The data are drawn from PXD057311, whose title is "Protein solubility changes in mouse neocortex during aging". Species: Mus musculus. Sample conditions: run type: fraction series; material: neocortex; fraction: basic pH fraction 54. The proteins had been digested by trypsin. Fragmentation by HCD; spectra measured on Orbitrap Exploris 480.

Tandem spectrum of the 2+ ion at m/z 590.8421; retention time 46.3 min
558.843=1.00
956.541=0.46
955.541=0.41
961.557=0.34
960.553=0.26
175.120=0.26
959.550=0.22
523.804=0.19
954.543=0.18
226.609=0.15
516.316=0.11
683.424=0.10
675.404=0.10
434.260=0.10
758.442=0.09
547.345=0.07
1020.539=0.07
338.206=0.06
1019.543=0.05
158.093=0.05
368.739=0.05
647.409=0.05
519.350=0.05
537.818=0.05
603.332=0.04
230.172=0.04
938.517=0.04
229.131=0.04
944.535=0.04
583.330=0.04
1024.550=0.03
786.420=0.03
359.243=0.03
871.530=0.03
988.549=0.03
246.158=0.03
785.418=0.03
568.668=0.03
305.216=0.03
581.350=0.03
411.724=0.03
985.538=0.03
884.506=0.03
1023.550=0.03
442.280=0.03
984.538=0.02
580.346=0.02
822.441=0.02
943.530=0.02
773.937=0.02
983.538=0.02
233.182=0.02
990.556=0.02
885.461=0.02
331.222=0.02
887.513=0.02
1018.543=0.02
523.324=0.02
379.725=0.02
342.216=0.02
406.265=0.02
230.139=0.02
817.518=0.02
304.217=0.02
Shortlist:
1. (+304.21)-EIQM(+15.99)LAR | 99%
Modified residues: a TMTpro tag on the N-terminus and oxidation on M4; Chemical formula: C44[13C]7H90N12[15N]2O15S; Theoretical neutral mass: 1179.6606 Da; Error: +7.6 ppm; Residues whose order the peaks leave open: none
Matched peaks:
558.843=1.00 <precursor-CH4SO(2+)>
956.541=0.46 <none>
955.541=0.41 <none>
961.557=0.34 <none>
960.553=0.26 <none>
175.120=0.26 <y1>
959.550=0.22 <none>
523.804=0.19 <none>
954.543=0.18 <none>
226.609=0.15 <none>
516.316=0.11 <none>
683.424=0.10 <y6-CH4SO>
675.404=0.10 <b3>
434.260=0.10 <b1>
758.442=0.09 <b4-CH4SO>
547.345=0.07 <b2>
1020.539=0.07 <none>
338.206=0.06 <none>
1019.543=0.05 <none>
158.093=0.05 <y1-NH3>
368.739=0.05 <none>
647.409=0.05 <a3>
519.350=0.05 <a2>
537.818=0.05 <none>
603.332=0.04 <none>
230.172=0.04 <none>
938.517=0.04 <none>
229.131=0.04 <y2-NH3>
944.535=0.04 <none>
583.330=0.04 <none>
1024.550=0.03 <none>
786.420=0.03 <none>
359.243=0.03 <y3>
871.530=0.03 <b5-CH4SO>
988.549=0.03 <b6-H2O>
246.158=0.03 <y2>
785.418=0.03 <none>
568.668=0.03 <none>
305.216=0.03 <whole tag>
581.350=0.03 <none>
411.724=0.03 <none>
985.538=0.03 <none>
884.506=0.03 <none>
1023.550=0.03 <none>
442.280=0.03 <y4-CH4SO>
984.538=0.02 <none>
580.346=0.02 <none>
822.441=0.02 <b4>
943.530=0.02 <none>
773.937=0.02 <none>
983.538=0.02 <none>
233.182=0.02 <none>
990.556=0.02 <none>
885.461=0.02 <none>
331.222=0.02 <none>
887.513=0.02 <none>
1018.543=0.02 <none>
523.324=0.02 <none>
379.725=0.02 <none>
342.216=0.02 <y3-NH3>
406.265=0.02 <a1>
230.139=0.02 <none>
817.518=0.02 <none>
304.217=0.02 <none>